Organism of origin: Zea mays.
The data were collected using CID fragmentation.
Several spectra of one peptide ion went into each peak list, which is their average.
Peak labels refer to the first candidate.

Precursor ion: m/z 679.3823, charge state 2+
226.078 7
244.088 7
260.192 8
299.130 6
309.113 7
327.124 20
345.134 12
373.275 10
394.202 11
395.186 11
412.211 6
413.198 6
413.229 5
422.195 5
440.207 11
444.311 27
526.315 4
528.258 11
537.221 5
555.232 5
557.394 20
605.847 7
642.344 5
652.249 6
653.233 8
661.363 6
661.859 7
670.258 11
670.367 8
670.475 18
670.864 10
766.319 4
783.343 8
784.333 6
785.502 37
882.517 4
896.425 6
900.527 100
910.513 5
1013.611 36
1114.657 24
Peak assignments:
b_2-18 226.08
b_2 244.09
y_2 260.19
b_3-18 327.12
b_3 345.13
y_3 373.28
internal-DLIA 413.23
b_4-18 440.21
y_4 444.31
b_5-18 555.23
y_5 557.39
y_11-18^2 605.85
b_6-18 670.26
precursor-18^2 670.37
y_6 670.48
precursor-17^2 670.86
b_7-18 783.34
b_7-18+i 784.33
y_7 785.50
y_8-18 882.52
b_8-18 896.43
y_8 900.53
y_9 1013.61
y_10 1114.66
Call: ENTLDDLIALLK - 0.99
Mods: none
Elemental formula: C60H104N14O21
Matched intensity: 79%
Backbone bonds with an ion: 9 of 11